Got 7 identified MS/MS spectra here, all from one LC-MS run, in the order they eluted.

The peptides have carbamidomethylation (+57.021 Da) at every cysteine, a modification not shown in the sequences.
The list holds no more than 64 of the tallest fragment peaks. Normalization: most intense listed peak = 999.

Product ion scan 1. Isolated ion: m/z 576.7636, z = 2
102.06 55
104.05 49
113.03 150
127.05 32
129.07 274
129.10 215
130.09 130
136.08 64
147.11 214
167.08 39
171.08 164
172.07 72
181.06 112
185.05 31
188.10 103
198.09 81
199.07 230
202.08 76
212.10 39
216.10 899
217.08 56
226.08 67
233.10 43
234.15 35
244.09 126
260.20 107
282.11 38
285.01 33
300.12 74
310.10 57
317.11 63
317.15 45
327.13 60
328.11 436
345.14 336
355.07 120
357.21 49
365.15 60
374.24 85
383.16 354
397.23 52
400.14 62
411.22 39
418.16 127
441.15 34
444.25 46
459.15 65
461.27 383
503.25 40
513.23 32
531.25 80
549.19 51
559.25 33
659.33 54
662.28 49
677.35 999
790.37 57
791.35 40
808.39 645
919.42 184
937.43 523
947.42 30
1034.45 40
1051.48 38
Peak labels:
147.11 → y1 +K
260.20 → y2 +I
374.24 → y3 +N
461.27 → y4 +S
677.35 → y6 +TD
808.39 → y7 +M
937.43 → y8 +E
1051.48 → y9 +N
216.10 → b2 +TN
345.14 → b3 +E
129.10 → y1-H2O
130.09 → y1-NH3
357.21 → y3-NH3
444.25 → y4-NH3
659.33 → y6-H2O
790.37 → y7-H2O
919.42 → y8-H2O
1034.45 → y9-NH3
198.09 → b2-H2O
199.07 → b2-NH3
327.13 → b3-H2O
328.11 → b3-NH3
459.15 → b4-NH3
188.10 → a2
317.15 → a3
202.08 → internal-SN
217.08 → internal-TD
226.08 → internal-NE-H2O
233.10 → internal-MT
244.09 → internal-NE
317.11 → internal-DSN
418.16 → internal-TDSN
102.06 → imm. E
104.05 → imm. M
Best candidate: TNEMTDSNIK
Match probability: 99%
Alternative assignments: none found
Taxon: Clostridioides difficile
Stretches of unproven order: T5-D6

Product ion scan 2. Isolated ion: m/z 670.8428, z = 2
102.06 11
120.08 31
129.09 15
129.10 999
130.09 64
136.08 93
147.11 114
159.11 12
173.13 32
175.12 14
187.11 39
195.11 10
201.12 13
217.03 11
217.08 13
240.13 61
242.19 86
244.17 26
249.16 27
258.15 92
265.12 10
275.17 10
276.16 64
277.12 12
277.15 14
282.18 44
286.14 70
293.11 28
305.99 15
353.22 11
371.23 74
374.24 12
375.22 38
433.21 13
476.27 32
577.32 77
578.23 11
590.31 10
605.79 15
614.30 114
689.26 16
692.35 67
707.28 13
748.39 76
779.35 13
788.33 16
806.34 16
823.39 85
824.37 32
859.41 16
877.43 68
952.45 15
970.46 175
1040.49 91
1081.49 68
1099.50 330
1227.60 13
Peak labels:
147.11 → y1 +K
276.16 → y2 +E
375.22 → y3 +V
476.27 → y4 +T
577.32 → y5 +T
692.35 → y6 +D
823.39 → y7 +M
970.46 → y8 +F
1099.50 → y9 +E
1227.60 → y10 +K
614.30 → y10 2+
242.19 → b2 +IK
371.23 → b3 +E
433.21 → b7 2+
129.10 → y1-H2O
130.09 → y1-NH3
258.15 → y2-H2O
952.45 → y8-H2O
1081.49 → y9-H2O
605.79 → y10-NH3 2+
353.22 → b3-H2O
173.13 → internal-TV-CO
201.12 → internal-TV
217.08 → internal-DT
277.12 → internal-EF
102.06 → imm. E
120.08 → imm. F
Best candidate: IKEFMDTTVEK
Match probability: 99%
Alternative assignments: none found
Taxon: Clostridioides difficile
Stretches of unproven order: none

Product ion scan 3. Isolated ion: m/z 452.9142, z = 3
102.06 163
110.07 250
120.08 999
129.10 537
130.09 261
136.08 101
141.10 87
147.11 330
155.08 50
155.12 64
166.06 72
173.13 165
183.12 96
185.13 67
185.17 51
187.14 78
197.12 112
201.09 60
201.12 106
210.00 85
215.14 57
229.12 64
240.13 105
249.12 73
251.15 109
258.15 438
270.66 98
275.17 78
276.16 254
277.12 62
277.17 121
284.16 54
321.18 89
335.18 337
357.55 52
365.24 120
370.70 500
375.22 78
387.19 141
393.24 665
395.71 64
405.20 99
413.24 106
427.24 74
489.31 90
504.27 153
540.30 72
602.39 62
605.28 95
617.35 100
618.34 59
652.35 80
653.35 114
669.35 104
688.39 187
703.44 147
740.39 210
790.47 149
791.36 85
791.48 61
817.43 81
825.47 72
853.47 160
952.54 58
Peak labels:
147.11 → y1 +K
405.20 → y3 +EE
504.27 → y4 +V
617.35 → y5 +L
688.39 → y6 +A
817.43 → y7 +E
393.24 → b3 +RVH
197.12 → b3 2+
540.30 → b4 +F
270.66 → b4 2+
669.35 → b5 +E
335.18 → b5 2+
740.39 → b6 +A
370.70 → b6 2+
853.47 → b7 +L
427.24 → b7 2+
952.54 → b8 +V
129.10 → y1-H2O
130.09 → y1-NH3
258.15 → y2-H2O
387.19 → y3-H2O
120.08 → b2-NH3 2+
375.22 → b3-H2O
365.24 → a3
825.47 → a7
185.13 → internal-AL
201.09 → internal-EA
201.12 → internal-VE-CO
229.12 → internal-VE
249.12 → internal-FE-CO
277.12 → internal-FE
413.24 → internal-EALV
102.06 → imm. E
110.07 → imm. H
Best candidate: RVHFEALVEEK
Match probability: 99%
Alternative assignments: none found
Taxon: Clostridioides difficile
Stretches of unproven order: R1-H3

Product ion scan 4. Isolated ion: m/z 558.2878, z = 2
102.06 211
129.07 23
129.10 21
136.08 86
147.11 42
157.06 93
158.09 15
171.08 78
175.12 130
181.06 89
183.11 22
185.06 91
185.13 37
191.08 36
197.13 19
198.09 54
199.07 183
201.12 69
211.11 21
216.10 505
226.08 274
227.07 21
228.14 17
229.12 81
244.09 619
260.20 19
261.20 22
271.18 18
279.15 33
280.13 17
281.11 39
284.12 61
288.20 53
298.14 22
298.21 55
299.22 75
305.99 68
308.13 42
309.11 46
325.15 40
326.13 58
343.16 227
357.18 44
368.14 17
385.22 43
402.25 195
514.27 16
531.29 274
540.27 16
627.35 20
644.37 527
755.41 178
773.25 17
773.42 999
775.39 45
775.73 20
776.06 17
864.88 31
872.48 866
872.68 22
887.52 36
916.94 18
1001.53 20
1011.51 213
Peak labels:
175.12 → y1 +R
288.20 → y2 +I
402.25 → y3 +N
531.29 → y4 +E
644.37 → y5 +L
773.42 → y6 +E
872.48 → y7 +V
1001.53 → y8 +E
244.09 → b2 +NE
343.16 → b3 +V
158.09 → y1-NH3
271.18 → y2-NH3
385.22 → y3-NH3
514.27 → y4-NH3
627.35 → y5-NH3
755.41 → y6-H2O
226.08 → b2-H2O
227.07 → b2-NH3
325.15 → b3-H2O
326.13 → b3-NH3
216.10 → a2
201.12 → internal-EV-CO
211.11 → internal-EV-H2O
228.14 → internal-NI
229.12 → internal-EV
357.18 → internal-LEN
102.06 → imm. E
Best candidate: NEVELENIR
Match probability: 99%
Alternative assignments: none found
Taxon: Clostridioides difficile
Stretches of unproven order: none

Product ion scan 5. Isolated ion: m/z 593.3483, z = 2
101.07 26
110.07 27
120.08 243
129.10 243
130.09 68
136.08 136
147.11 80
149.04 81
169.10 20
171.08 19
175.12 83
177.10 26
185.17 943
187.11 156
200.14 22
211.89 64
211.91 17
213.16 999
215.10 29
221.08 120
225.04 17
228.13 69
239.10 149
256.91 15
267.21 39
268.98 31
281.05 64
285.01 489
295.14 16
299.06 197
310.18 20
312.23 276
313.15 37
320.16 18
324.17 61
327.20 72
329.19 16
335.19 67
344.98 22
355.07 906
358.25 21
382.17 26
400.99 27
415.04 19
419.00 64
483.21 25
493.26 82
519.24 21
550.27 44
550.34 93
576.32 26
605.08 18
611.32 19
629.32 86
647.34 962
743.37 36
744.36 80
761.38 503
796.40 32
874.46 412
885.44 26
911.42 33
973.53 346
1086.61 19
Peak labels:
147.11 → y1 +K
335.19 → y3 +ST
493.26 → y5 +GT
647.34 → y7 +PG
324.17 → y7 2+
761.38 → y8 +N
874.46 → y9 +I
973.53 → y10 +V
1086.61 → y11 +L
213.16 → b2 +VL
312.23 → b3 +V
129.10 → y1-H2O
130.09 → y1-NH3
629.32 → y7-H2O
743.37 → y8-H2O
744.36 → y8-NH3
185.17 → a2
200.14 → internal-IN-CO
228.13 → internal-IN
313.15 → internal-PGGT
327.20 → internal-VIN
Best candidate: VLVINPGGTSTK
Match probability: 99%
Alternative assignments: none found
Taxon: Clostridioides difficile
Stretches of unproven order: P6-G7, G8-T9, S10-T11

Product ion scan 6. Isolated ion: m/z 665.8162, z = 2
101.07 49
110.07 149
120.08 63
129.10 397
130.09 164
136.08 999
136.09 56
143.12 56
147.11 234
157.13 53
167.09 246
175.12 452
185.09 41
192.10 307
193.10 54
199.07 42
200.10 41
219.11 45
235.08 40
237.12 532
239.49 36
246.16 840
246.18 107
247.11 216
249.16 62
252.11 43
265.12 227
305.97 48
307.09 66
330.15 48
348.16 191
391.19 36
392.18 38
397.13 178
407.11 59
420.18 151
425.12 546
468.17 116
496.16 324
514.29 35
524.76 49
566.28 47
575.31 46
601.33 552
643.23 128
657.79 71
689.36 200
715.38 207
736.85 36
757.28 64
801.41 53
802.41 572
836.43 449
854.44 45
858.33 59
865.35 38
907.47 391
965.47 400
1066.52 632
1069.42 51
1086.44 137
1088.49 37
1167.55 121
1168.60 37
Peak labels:
175.12 → y1 +R
391.19 → y3 +TD
601.33 → y5 +PL
715.38 → y6 +N
802.41 → y7 +S
965.47 → y8 +Y
1066.52 → y9 +T
1167.55 → y10 +T
265.12 → b2 +YT
524.76 → y9-H2O 2+
247.11 → b2-H2O
348.16 → b3-H2O
237.12 → a2
136.08 → imm. Y
Best candidate: YTTYSNPLTDR
Match probability: 99%
Alternative assignments: none found
Taxon: Clostridioides difficile
Stretches of unproven order: P7-L8, T9-D10

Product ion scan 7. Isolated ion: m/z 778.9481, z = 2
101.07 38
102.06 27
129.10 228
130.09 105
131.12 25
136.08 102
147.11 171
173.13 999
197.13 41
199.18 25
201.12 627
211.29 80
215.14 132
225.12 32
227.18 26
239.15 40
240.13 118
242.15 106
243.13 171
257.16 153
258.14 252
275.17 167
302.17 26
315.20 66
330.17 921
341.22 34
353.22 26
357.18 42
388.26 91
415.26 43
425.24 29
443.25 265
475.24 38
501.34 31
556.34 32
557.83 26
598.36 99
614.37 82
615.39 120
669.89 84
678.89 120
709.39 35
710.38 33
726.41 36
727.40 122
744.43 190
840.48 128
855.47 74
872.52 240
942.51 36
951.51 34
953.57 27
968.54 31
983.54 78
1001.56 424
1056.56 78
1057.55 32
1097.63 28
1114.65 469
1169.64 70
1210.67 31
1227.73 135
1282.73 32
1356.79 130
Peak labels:
147.11 → y1 +K
275.17 → y2 +Q
388.26 → y3 +L
501.34 → y4 +L
615.39 → y5 +N
744.43 → y6 +E
872.52 → y7 +K
1001.56 → y8 +E
1114.65 → y9 +I
557.83 → y9 2+
1227.73 → y10 +I
614.37 → y10 2+
1356.79 → y11 +E
678.89 → y11 2+
201.12 → b2 +SI
330.17 → b3 +E
443.25 → b4 +I
556.34 → b5 +I
942.51 → b8 +EKE
1056.56 → b9 +N
1169.64 → b10 +L
1282.73 → b11 +L
129.10 → y1-H2O
130.09 → y1-NH3
257.16 → y2-H2O
258.14 → y2-NH3
598.36 → y5-NH3
726.41 → y6-H2O
727.40 → y6-NH3
983.54 → y8-H2O
1097.63 → y9-NH3
669.89 → y11-H2O 2+
425.24 → b4-H2O
173.13 → a2
302.17 → a3
415.26 → a4
199.18 → internal-II-CO
215.14 → internal-IE-CO
225.12 → internal-IE-H2O
227.18 → internal-II
242.15 → internal-LQ
243.13 → internal-IE
341.22 → internal-NLL
357.18 → internal-ENL
101.07 → imm. Q
102.06 → imm. E
Best candidate: SIEIIEKENLLQK
Match probability: 99%
Alternative assignments: none found
Taxon: Clostridioides difficile
Stretches of unproven order: S1-I2

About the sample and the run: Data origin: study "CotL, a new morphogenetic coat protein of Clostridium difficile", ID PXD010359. Organism(s): Clostridioides difficile 630. The study characterises CotL, a spore coat protein of Clostridioides difficile needed for assembly of the spore coat and exosporium. Shotgun proteomics of purified spores was used to identify spore proteins. Only one run, from strain 630 spores, is deposited here. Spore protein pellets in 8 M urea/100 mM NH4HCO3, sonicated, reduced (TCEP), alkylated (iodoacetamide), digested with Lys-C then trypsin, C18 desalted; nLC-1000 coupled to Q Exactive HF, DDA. Protein cleavage by trypsin. Precursors were fragmented using HCD; instrument: Q Exactive HF.